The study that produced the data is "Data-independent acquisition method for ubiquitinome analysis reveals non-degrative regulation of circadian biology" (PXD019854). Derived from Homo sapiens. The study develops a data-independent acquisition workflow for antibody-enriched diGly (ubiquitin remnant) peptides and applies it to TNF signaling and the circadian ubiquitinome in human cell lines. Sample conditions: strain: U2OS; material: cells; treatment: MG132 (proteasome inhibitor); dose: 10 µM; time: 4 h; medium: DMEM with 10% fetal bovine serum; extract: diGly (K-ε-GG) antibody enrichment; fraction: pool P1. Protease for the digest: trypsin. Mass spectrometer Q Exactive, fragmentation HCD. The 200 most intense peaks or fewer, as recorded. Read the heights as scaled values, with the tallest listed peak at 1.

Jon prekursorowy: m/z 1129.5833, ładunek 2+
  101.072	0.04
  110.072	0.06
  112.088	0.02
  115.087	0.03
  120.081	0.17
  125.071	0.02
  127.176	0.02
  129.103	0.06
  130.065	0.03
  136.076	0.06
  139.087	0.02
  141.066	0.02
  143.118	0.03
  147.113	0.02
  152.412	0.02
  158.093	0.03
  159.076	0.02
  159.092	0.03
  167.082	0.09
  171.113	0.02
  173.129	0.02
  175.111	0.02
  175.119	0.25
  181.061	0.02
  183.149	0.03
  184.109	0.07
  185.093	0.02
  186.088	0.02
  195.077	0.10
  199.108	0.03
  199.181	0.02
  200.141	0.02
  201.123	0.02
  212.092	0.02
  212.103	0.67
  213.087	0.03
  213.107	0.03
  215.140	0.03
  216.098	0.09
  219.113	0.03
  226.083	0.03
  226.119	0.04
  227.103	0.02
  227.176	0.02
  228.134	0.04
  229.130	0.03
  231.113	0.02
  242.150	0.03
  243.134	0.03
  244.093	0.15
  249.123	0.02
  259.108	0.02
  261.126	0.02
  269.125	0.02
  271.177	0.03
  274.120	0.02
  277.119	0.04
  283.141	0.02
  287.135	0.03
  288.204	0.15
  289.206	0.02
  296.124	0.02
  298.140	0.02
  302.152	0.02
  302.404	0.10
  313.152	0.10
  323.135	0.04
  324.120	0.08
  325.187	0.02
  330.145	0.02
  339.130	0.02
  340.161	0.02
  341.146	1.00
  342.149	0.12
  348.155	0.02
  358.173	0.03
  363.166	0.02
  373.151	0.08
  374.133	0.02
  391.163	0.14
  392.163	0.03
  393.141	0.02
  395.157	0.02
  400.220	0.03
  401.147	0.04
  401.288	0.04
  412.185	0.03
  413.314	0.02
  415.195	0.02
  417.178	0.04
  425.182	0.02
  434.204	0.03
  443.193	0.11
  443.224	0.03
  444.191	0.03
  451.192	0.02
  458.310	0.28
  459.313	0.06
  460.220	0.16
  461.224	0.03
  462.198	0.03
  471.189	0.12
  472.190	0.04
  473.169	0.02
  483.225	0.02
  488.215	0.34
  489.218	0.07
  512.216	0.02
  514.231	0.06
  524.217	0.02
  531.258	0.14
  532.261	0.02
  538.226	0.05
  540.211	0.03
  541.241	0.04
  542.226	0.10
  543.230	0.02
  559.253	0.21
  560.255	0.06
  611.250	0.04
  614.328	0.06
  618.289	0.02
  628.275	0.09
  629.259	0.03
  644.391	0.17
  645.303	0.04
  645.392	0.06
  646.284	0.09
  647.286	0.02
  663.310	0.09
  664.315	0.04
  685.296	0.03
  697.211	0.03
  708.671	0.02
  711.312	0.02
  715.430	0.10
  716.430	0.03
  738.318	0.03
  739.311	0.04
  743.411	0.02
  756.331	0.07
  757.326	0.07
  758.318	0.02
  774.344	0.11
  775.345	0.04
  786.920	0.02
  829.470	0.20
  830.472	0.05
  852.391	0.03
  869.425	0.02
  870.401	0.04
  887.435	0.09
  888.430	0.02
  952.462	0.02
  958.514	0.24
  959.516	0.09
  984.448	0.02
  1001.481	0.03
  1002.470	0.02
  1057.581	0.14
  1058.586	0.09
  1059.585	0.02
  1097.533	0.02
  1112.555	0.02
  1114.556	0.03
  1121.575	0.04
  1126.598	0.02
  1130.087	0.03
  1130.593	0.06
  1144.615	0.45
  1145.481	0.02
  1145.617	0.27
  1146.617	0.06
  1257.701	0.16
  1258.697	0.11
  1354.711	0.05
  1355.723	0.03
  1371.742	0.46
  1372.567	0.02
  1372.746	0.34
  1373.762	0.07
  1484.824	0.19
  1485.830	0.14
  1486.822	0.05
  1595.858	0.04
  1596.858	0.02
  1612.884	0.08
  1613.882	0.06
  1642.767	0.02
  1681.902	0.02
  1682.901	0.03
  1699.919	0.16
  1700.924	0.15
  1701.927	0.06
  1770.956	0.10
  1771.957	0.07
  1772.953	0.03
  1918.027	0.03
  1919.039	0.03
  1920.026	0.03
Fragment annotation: 341.146 = b3, 212.103 = b2, 1371.742 = y12, 1144.615 = y10, 488.215 = b4, 1372.746 = y12 13C, 458.310 = y4, 1145.617 = y10 13C, 175.119 = y1, 958.514 = y8, 559.253 = b5, 829.470 = y7, 1484.824 = y13, 120.081 = immonium F, 644.391 = y5, 1699.919 = y15, 460.220 = a4, 1257.701 = y11, 288.204 = y2, 1700.924 = y15 13C, 244.093 = int NE, 1485.830 = y13 13C, 1057.581 = y9, 531.258 = a5, 391.163 = int NEF, 471.189 = b4-NH3, 342.149 = b3 13C, 774.344 = b7, 1258.697 = y11 13C, 195.077 = b2-NH3, 1770.956 = y16, 715.430 = y6, 313.152 = a3, 542.226 = b5-NH3, 646.284 = b6, 628.275 = b6-H2O, 216.098 = int SQ, 887.435 = b8, 959.516 = y8 13C, 1058.586 = y9 13C, 373.151 = int NEF-H2O, 1612.884 = y14, 324.120 = b3-NH3, 1771.957 = y16 13C, 756.331 = b7-H2O, 489.218 = b4 13C, 184.109 = a2, 1701.927 = y15 13C2, 560.255 = b5 13C, 1146.617 = y10 13C2, 1613.882 = y14 13C, 645.392 = y5 13C, 459.313 = y4 13C, 1486.822 = y13 13C2, 830.472 = y7 13C, 1354.711 = y12-NH3, 101.072 = immonium Q, 277.119 = int EF, 228.134 = int IN, 323.135 = b3-H2O, 401.288 = y3, 541.241 = b5-H2O, 870.401 = b8-NH3, 472.190 = b4-NH3 13C, 775.345 = b7 13C, 1595.858 = y14-NH3, 1355.723 = y12-NH3 13C, 159.092 = immonium W, 213.107 = b2 13C, 158.093 = y1-NH3, 287.135 = int ASQ, 434.204 = int FASQ, 1919.039 = y17 13C, 242.150 = int QI, 716.430 = y6 13C, 461.224 = a4 13C, 462.198 = int NEFA, 629.259 = b6-NH3, 1772.953 = y16 13C2, 226.083 = int NE-H2O, 1682.901 = y15-NH3, 392.163 = int NEF 13C, 219.113 = int FA, 443.224 = int SQIN, 143.118 = int GI-CO, 1114.556 = b10, 271.177 = y2-NH3, 400.220 = int ASQI, 1920.026 = y17 13C2, 1918.027 = y17, 618.289 = a6, 888.430 = b8 13C, 259.108 = int EF-H2O, 186.088 = int NA, 647.286 = b6 13C, 1097.533 = b10-NH3, 532.261 = a5 13C, 171.113 = int GI, 269.125 = int ASQ-H2O, 869.425 = b8-H2O, 249.123 = int EF-CO, 984.448 = b9-NH3, 1126.598 = y10-H2O, 1596.858 = y14-NH3 13C, 200.141 = int IN-CO, 173.129 = int LS-CO, 1681.902 = y15-H2O, 348.155 = int EFA, 330.145 = int EFA-H2O, 199.181 = int IL-CO, 543.230 = b5-NH3 13C, 289.206 = y2 13C, 141.066 = int AS-H2O, 1059.585 = y9 13C2, 201.123 = int LS, 159.076 = int AS, 227.176 = int IL, 112.088 = immonium R-NH3
Best candidate: PNEFASQINLSVENAWGILR, probability 0.90 or NPEFASQINLSVENAWGILR, probability 0.10
These differ by one swap of neighbours.
Modifications: none | Elemental formula: C101H156N28O31 | Monoisotopic mass: 2257.1491 Da | Mass error: +1.3 ppm | Explained intensity: 81% | Species: Homo sapiens | Precursor neutral mass: 2257.152 Da | Stretches of unproven order: P1-N2